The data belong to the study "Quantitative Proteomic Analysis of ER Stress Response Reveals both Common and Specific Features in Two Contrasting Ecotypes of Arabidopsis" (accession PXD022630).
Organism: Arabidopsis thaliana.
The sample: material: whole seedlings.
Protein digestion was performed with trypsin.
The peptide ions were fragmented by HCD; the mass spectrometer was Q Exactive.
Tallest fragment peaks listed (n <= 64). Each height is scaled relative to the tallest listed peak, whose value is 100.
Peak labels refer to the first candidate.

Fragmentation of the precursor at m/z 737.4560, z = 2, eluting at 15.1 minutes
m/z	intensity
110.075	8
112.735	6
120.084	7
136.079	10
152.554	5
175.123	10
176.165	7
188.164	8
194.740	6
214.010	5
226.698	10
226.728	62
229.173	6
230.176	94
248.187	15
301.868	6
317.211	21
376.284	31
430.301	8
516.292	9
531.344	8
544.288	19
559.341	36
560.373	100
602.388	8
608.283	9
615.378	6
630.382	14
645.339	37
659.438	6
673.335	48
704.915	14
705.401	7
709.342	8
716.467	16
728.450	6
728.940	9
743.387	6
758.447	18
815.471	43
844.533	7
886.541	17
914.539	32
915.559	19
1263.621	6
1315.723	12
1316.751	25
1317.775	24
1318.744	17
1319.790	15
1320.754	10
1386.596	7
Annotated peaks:
| m/z | ion |
|---|---|
| 376.28 | y1 +K[TMT6plex] |
| 560.37 | y3 +PS |
| 659.44 | y4 +V |
| 716.47 | y5 +G |
| 844.53 | y6 +Q |
| 915.56 | y7 +A |
| 317.21 | b1 +[TMT6plex]-S |
| 430.30 | b2 +L |
| 559.34 | b3 +E |
| 630.38 | b4 +A |
| 758.45 | b5 +Q |
| 815.47 | b6 +G |
| 914.54 | b7 +V |
| 531.34 | a3 |
| 602.39 | a4 |
| 886.54 | a7 |
| 728.45 | prec-18(2+) |
| 728.94 | prec-17(2+) |
| 230.18 | intact tag |
Ranked matches:
1. [TMT6plex]-SLEAQGVPSK[TMT6plex] - near certain
Modifications: a TMT 6/10/11-plex tag on the N-terminus and a TMT 6/10/11-plex tag on K10; Formula: C59[13C]8H114N14[15N]2O20; Monoisotopic mass: 1472.8604 Da; Precursor error: +25.1 ppm; Share of listed intensity explained: 52%; Bond coverage: 8 of 9; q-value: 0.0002; Measured neutral mass: 1472.897 Da